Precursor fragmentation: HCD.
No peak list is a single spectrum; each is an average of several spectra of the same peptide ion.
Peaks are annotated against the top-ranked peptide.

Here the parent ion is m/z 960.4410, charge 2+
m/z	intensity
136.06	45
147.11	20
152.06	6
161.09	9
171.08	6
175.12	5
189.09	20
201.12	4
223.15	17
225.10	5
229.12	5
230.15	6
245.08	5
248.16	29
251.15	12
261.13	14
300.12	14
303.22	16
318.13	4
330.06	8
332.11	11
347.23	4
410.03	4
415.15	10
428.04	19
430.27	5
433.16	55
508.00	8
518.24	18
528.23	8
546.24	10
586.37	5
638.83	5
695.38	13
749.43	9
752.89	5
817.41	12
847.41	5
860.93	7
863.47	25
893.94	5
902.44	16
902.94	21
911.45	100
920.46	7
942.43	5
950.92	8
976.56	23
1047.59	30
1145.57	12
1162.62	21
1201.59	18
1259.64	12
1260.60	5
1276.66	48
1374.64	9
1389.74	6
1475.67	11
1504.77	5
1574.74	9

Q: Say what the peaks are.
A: 147.11 -> y1, 248.16 -> y2, 347.23 -> y3, 847.41 -> y6, 1145.57 -> y9, 1260.60 -> y10, 1374.64 -> y11, 189.09 -> b2, 318.13 -> b3, 433.16 -> b4, 546.24 -> b5, 230.15 -> y2-H2O, 430.27 -> y4-H3PO4, 586.37 -> y5-H3PO4, 749.43 -> y6-H3PO4, 863.47 -> y7-H3PO4, 976.56 -> y8-H3PO4, 1047.59 -> y9-H3PO4, 1162.62 -> y10-H3PO4, 1276.66 -> y11-H3PO4, 638.83 -> y11-H3PO4 2+, 1389.74 -> y12-H3PO4, 695.38 -> y12-H3PO4 2+, 1504.77 -> y13-H3PO4, 752.89 -> y13-H3PO4 2+, 817.41 -> y14-H3PO4 2+, 860.93 -> y15-H3PO4 2+, 171.08 -> b2-H2O, 300.12 -> b3-H2O, 415.15 -> b4-H2O, 1475.67 -> b13-H3PO4, 1574.74 -> b14-H3PO4, 161.09 -> a2, 518.24 -> a5, 911.45 -> p-H3PO4 2+, 201.12 -> int VT, 229.12 -> int DI, 245.08 -> int ED, 332.11 -> int SED

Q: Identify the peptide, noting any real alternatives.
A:
* TSEDINDALNYRT(+79.97)VTK (confidence 95%)

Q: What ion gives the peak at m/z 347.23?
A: Identity of m/z 347.23: y3 - the last 3 residues (VTK), charge 1+.